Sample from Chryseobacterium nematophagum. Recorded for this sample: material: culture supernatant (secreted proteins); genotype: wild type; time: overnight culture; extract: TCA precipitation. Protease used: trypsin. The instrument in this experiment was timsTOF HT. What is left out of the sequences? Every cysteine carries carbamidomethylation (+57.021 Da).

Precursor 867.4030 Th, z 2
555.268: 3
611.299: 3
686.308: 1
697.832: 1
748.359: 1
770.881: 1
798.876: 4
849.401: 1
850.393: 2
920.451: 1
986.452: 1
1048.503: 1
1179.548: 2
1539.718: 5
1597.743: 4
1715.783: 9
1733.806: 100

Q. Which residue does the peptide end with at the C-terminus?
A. That is arginine (R).

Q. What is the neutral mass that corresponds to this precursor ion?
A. The calculation (m/z − 1.00728) × 2 returns 1732.791 Da.

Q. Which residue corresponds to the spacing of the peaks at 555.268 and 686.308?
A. The interval measures 131.040 and matches methionine (M), residue mass 131.040.

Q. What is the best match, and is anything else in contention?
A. HGFGGVMQATHGQHNR - 0.99

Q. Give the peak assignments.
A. 611.299 [y5] | 748.359 [y6] | 849.401 [y7] | 920.451 [y8] | 1048.503 [y9] | 1179.548 [y10] | 1539.718 [y14] | 798.876 [y15^2] | 555.268 [b6] | 686.308 [b7] | 986.452 [b10] | 1733.806 [precursor]

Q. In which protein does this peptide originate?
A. Large ribosomal subunit protein uL3 (rplC, A0A3M7LG11), residues 124 to 139.

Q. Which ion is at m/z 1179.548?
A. m/z 1179.548, ion y10, the last 10 residues (MQATHGQHNR), charge 1+.